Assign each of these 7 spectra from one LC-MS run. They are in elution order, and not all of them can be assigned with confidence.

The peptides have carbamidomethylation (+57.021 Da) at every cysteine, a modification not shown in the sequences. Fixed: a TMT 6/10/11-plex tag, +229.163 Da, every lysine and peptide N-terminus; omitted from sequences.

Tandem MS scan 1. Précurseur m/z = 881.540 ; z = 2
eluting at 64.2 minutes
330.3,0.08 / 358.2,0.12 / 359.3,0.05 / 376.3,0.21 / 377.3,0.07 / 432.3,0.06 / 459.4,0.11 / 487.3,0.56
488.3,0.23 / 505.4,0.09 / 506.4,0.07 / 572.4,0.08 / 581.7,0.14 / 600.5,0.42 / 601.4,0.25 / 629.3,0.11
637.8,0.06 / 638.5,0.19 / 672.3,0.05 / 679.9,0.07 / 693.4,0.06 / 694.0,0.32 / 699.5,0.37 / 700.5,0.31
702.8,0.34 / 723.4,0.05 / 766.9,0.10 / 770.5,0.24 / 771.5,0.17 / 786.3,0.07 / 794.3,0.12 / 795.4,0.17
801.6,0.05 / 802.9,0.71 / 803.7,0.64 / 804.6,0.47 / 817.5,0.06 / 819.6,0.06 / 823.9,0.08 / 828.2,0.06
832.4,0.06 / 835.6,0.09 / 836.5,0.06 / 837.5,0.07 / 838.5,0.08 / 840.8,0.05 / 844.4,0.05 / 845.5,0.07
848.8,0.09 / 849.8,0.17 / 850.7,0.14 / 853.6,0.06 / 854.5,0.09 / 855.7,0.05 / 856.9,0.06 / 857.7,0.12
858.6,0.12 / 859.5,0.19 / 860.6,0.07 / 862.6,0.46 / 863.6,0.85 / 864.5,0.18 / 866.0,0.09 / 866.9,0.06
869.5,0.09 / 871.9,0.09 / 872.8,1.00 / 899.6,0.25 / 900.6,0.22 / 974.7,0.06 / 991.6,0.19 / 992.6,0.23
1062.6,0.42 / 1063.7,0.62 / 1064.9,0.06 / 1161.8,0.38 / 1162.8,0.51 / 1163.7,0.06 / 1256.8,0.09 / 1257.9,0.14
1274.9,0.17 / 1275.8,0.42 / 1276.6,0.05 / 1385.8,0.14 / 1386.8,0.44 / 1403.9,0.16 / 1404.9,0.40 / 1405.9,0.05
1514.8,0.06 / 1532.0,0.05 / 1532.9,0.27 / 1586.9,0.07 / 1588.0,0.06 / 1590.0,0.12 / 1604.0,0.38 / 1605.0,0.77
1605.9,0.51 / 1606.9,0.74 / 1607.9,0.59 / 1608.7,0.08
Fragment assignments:
- 376.3: y1 +K
- 505.4: y2 +E
- 862.6: y3 +K
- 991.6: y4 +E
- 1062.6: y5 +A
- 1161.8: y6 +V
- 581.7: y6++
- 1274.9: y7 +I
- 1403.9: y8 +E
- 702.8: y8++
- 358.2: b1 +Q
- 487.3: b2 +E
- 600.5: b3 +I
- 699.5: b4 +V
- 770.5: b5 +A
- 899.6: b6 +E
- 1256.8: b7 +K
- 1385.8: b8 +E
- 845.5: y3-NH3
- 974.7: y4-NH3
- 1257.9: y7-NH3
- 330.3: a1
- 459.4: a2
- 572.4: a3
- 871.9: precursor-H2O++
- 377.3: y1 M+1
Candidate: QEIVAEKEK with an M+1 precursor
Match probability: 99%
Backbone bonds with an ion: 8 of 8 | Organism: Homo sapiens | Neutral mass: 1761.065 Da (M+1 peak)

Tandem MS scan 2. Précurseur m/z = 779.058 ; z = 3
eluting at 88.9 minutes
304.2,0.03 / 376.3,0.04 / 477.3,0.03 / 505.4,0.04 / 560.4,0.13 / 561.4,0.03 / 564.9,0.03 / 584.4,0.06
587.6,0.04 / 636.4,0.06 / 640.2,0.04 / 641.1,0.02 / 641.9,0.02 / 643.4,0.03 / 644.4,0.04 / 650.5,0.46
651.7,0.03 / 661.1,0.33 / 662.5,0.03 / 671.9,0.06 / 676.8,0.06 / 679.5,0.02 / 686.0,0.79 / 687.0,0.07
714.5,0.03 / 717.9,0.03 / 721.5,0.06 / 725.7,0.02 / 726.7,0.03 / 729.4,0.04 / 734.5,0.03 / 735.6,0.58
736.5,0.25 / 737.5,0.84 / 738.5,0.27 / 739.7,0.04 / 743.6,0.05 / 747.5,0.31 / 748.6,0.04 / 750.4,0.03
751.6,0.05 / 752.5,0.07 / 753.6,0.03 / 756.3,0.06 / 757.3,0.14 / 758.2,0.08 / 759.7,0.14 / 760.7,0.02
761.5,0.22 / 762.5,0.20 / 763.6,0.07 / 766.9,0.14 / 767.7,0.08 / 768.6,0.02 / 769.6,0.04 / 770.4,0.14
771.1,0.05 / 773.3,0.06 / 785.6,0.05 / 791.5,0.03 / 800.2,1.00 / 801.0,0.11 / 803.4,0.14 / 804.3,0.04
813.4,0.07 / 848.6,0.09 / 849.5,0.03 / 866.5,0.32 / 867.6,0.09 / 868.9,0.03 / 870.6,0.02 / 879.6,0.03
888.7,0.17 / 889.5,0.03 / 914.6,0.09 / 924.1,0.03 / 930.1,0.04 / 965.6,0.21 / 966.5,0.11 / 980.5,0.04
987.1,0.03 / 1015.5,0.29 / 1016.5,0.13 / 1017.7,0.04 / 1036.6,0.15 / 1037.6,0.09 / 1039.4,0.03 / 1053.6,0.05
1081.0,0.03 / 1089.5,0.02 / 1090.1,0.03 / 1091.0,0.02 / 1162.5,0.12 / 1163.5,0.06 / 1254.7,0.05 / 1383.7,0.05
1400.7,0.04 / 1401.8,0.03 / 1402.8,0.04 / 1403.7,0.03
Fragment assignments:
- 376.3: y1 +K
- 477.3: y2 +T
- 737.5: y4 +PY
- 866.5: y5 +E
- 965.6: y6 +V
- 1036.6: y7 +A
- 661.1: y9++ +FH
- 766.9: y11++ +PD
- 888.7: y14++ +GGE
- 560.4: b3 +SQN(+0.98)
- 803.4: b6 +GGE
- 1015.5: b8 +PD
- 1162.5: b9 +F
- 650.5: b10++ +H
- 686.0: b11++ +A
- 735.6: b12++ +V
- 800.2: b13++ +E
- 848.6: b14++ +P
- 980.5: b16++ +YT
- 561.4: b3 M+1
- 738.5: y4 M+1
- 804.3: b6 M+1
- 867.6: y5 M+1
- 966.5: y6 M+1
- 1016.5: b8 M+1
- 1037.6: y7 M+1
- 1163.5: b9 M+1
Candidate: SQN(+0.98)GGEPDFHAVEPYTK
Match probability: 95%
Backbone bonds with an ion: 11 of 16 | Organism: Homo sapiens | Neutral mass: 2334.152 Da

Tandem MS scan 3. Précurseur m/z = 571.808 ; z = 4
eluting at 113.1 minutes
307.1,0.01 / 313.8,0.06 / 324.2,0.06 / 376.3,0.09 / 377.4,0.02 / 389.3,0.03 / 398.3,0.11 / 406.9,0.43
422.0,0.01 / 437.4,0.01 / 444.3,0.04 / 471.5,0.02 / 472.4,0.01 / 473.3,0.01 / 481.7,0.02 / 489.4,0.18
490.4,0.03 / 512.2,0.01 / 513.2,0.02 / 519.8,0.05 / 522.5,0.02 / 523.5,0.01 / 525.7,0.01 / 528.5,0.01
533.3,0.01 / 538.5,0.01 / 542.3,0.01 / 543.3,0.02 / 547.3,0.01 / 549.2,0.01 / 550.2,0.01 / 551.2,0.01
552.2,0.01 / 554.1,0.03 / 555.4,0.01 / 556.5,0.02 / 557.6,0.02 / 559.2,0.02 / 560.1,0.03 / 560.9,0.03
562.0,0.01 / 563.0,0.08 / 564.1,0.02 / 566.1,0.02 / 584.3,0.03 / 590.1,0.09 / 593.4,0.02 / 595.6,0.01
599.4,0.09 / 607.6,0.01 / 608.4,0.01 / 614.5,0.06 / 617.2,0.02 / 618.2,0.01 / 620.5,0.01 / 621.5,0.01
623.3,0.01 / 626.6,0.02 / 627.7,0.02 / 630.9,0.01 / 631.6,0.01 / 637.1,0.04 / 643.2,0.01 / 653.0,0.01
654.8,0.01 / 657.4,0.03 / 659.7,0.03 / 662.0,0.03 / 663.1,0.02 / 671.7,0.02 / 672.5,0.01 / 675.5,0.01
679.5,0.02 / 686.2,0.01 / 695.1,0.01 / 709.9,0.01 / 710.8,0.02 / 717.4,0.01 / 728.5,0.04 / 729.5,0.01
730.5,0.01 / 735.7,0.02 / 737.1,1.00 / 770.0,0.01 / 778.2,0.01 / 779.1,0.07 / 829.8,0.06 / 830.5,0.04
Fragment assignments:
- 376.3: y1 +K
- 489.4: y2 +L
- 406.9: y4++ +WH
- 779.1: y11++
- 444.3: b2 +VD
- 543.3: b3 +V
- 657.4: b4 +N
- 728.5: b5 +A
- 737.1: b12++
- 377.4: y1 M+1
- 490.4: y2 M+1
- 729.5: b5 M+1
Candidate: VDVNAPDVQAPDWHLK and a sodium ion in place of a proton (+21.982 Da), position not fixed by the fragments
Match probability: 90%
Organism: Homo sapiens | Neutral mass: 2283.203 Da

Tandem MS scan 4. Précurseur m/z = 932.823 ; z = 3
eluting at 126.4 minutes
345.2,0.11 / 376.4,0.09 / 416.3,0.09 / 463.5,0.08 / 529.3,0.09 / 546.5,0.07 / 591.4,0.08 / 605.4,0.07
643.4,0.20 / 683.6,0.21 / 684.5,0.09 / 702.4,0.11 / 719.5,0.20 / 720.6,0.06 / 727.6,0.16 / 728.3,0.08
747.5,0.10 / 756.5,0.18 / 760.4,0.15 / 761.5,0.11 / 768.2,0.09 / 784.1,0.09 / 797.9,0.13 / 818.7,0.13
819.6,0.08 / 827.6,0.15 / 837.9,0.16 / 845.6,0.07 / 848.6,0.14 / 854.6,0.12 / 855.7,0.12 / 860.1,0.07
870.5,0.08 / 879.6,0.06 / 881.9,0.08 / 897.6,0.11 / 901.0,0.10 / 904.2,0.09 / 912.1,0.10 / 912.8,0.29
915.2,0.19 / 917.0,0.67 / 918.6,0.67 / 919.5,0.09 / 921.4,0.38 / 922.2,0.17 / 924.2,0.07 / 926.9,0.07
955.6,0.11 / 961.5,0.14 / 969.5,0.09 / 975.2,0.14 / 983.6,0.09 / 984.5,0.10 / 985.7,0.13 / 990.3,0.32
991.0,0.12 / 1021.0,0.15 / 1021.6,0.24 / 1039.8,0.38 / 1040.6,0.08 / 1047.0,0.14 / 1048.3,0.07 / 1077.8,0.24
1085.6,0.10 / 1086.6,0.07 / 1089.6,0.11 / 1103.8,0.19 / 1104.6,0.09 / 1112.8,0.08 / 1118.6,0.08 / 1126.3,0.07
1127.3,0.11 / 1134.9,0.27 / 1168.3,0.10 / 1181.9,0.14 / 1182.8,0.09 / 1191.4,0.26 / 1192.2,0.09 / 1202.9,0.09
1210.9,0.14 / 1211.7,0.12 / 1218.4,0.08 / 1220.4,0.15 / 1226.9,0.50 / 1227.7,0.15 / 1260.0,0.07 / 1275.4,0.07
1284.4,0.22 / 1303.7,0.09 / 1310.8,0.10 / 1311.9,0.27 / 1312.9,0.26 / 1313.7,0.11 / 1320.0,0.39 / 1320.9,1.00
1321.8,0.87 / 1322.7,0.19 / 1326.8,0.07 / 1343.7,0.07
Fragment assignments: nothing assigned
Candidate: no reliable match
Neutral mass: 2795.447 Da

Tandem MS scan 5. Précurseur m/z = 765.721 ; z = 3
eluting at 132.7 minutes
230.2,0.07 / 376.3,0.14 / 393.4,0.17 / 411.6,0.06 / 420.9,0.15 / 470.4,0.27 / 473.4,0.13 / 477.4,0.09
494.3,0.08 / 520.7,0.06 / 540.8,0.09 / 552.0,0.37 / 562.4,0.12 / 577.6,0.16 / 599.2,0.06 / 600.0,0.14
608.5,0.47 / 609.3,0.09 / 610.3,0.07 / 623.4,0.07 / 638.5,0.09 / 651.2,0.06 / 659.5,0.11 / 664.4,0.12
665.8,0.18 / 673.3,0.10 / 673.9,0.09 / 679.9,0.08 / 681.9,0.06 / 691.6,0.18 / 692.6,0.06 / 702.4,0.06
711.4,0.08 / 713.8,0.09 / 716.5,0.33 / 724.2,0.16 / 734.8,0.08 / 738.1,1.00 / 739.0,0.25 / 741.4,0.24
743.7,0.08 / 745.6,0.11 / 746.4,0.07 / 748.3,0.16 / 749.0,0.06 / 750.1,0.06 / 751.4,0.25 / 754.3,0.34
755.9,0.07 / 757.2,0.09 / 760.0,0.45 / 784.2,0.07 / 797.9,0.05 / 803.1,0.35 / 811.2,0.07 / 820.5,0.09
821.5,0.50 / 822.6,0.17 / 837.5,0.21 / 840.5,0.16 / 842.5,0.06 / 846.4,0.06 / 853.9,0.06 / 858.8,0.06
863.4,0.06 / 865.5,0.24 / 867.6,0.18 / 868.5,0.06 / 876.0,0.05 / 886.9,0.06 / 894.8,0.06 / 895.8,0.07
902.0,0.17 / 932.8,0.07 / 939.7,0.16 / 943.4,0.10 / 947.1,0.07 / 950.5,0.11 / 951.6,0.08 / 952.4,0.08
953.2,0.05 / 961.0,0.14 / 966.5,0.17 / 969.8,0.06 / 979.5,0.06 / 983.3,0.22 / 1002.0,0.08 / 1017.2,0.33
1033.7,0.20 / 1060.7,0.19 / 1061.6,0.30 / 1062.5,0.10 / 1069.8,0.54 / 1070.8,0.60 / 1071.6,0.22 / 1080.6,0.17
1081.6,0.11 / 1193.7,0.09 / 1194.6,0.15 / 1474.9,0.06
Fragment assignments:
- 376.3: y1 +K
- 691.6: y3 +EW
- 820.5: y4 +E
- 1080.6: y6 +FL
- 540.8: y6++
- 754.3: y10++
- 811.2: y12++ +GG
- 939.7: y15++ +SGL
- 983.3: y16++ +S
- 608.5: b11++
- 681.9: b12++ +F
- 738.1: b13++ +L
- 803.1: b14++ +E
- 886.9: y14-H2O++
- 477.4: a3
- 562.4: y2 or b4
- 867.6: y13++ or b15++
- 760.0: precursor-H2O+++
- 692.6: y3 M+1
- 1081.6: y6 M+1
Candidate: TSSGLGGSTTDFLEEWK with a sodium ion in place of a proton (+21.982 Da) (unlocalised)
Match probability: 90%
Organism: Homo sapiens | Neutral mass: 2294.141 Da

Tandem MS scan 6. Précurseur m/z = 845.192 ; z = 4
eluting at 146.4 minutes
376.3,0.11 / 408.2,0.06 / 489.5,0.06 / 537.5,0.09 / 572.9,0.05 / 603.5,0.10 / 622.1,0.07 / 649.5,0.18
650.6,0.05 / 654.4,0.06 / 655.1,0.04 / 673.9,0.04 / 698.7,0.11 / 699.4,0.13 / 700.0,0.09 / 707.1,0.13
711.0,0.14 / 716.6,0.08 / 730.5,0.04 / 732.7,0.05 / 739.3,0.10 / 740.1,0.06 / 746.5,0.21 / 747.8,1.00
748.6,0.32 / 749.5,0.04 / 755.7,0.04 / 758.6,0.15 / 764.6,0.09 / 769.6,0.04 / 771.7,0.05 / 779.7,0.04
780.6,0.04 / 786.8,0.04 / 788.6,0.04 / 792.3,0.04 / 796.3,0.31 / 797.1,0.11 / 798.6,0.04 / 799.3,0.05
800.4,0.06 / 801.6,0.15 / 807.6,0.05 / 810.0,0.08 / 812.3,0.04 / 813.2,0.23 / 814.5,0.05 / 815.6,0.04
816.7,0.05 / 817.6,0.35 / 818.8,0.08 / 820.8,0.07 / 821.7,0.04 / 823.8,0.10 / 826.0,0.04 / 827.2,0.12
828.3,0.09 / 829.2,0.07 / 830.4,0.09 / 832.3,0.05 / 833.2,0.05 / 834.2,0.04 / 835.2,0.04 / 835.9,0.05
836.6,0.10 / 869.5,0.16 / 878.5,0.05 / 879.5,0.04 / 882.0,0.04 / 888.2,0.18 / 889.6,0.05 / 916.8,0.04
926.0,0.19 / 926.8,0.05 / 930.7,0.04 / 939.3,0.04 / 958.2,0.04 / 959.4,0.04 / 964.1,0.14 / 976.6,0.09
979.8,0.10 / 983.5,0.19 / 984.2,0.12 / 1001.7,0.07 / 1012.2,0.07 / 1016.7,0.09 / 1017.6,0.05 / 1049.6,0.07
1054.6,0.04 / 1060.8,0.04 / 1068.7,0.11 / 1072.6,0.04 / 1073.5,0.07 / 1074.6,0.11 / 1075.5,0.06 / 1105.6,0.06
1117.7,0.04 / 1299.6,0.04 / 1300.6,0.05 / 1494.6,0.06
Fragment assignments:
- 376.3: y1 +K
- 489.5: y2 +L
- 603.5: y3 +N
- 716.6: y4 +L
- 976.6: y6 +EM
- 1105.6: y7 +E
- 707.1: y10++ +GLH
- 764.6: y11++ +N(+0.98)
- 979.8: y15++
- 1117.7: y17++ +YL
- 711.0: b10++
- 739.3: b11++ +G
- 813.2: b12++ +F
- 983.5: b15++ +ILN(+0.98)
- 1012.2: b16++ +G
- 1068.7: b17++ +L
- 758.6: b18+++ +H
- 801.6: b19+++ +E
- 964.1: b23+++
- 699.4: y4-NH3
- 830.4: y5-NH3
- 926.0: b14++ or b22+++
Candidate: GRQEDAEEYLGFILN(+0.98)GLHEEMLNLK
Match probability: 98%
Backbone bonds with an ion: 14 of 24 | Organism: Homo sapiens | Neutral mass: 3376.739 Da

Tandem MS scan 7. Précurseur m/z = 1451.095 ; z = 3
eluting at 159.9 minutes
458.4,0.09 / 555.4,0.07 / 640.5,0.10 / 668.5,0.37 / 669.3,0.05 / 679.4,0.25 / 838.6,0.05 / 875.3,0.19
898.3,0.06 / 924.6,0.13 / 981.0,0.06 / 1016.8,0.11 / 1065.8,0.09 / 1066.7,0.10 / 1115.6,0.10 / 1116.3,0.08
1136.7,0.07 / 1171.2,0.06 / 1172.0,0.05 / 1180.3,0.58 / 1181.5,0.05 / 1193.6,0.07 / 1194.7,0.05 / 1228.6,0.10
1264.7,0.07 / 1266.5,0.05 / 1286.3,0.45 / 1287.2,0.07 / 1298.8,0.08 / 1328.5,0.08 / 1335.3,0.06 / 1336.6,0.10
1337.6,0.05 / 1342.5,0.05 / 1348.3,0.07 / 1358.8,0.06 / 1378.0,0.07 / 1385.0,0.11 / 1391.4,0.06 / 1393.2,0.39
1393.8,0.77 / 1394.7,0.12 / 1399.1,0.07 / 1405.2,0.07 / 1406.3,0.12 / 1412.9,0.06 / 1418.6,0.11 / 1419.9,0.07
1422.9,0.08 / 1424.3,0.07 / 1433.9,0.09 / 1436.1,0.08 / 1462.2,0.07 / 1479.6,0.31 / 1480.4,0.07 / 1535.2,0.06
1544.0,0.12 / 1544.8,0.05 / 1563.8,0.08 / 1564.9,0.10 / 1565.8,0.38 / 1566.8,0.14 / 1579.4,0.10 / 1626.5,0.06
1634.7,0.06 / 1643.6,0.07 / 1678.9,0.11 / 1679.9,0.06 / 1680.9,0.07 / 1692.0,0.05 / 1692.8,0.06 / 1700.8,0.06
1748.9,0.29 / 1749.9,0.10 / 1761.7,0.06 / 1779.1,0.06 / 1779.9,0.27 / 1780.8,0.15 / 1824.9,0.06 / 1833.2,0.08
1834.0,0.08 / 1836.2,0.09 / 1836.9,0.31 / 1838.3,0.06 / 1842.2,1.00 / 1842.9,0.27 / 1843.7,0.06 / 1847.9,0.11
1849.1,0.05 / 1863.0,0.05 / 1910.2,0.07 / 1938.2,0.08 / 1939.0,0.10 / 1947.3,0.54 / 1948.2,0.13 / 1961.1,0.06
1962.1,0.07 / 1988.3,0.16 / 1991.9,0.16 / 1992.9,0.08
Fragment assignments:
- 679.4: y4
- 1136.7: y8
- 1563.8: y12
- 1748.9: y14 +GQ
- 875.3: y14++
- 1847.9: y15 +V
- 924.6: y15++
- 1961.1: y16 +L
- 1016.8: y17++ +A
- 1115.6: y19++ +VV
- 1180.3: y20++ +E
- 1286.3: y22++ +PD
- 1336.6: y23++ +T
- 1393.2: y24++ +L
- 1544.0: y27++ +EGD
- 1579.4: y28++ +A
- 1643.6: y29++ +Q
- 1842.2: y32++ +PWN
- 1947.3: y34++ +PI
- 555.4: b3 +VEP
- 668.5: b4 +I
- 1193.6: b8
- 1264.7: b9 +A
- 1565.8: b12 +EGD
- 1678.9: b13 +L
- 1779.9: b14 +T
- 1991.9: b16 +PD
- 1422.9: b25++
- 1779.1: b31++
- 1836.2: b32++ +D
- 1910.2: b33++ +F
- 1988.3: b35++ +GV
- 458.4: b2 or y2-NH3
- 1065.8: b7 or y18++
- 1228.6: y32+++ or y21-H2O++
- 1393.8: y10 or b10
- 1479.6: y26++ or b26++
- 1938.2: y34-H2O++ or b34++
- 669.3: b4 M+1
- 1194.7: b8 M+1
- 1566.8: b12 M+1
- 1679.9: b13 M+1
- 1749.9: y14 M+1
- 1780.8: b14 M+1
- 1849.1: y15 M+1
- 1962.1: y16 M+1
- 1992.9: b16 M+1
Candidate: VEPIPWNQAEGDLTPDEVVALVGQGLQEGERDFGVK with an M+1 precursor
Match probability: 55%
Alternative assignments: VEPIPWN(+0.98)QAEGDLTPDEVVALVGQGLQEGERDFGVK, probability 35%
Organism: Homo sapiens | Neutral mass: 4350.263 Da (M+1 peak)

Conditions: Organism(s): Homo sapiens. The proteins had been digested by trypsin. Data were collected with CID fragmentation on Orbitrap Fusion Lumos. Fragment masses are of low resolution, good to about 0.5 m/z.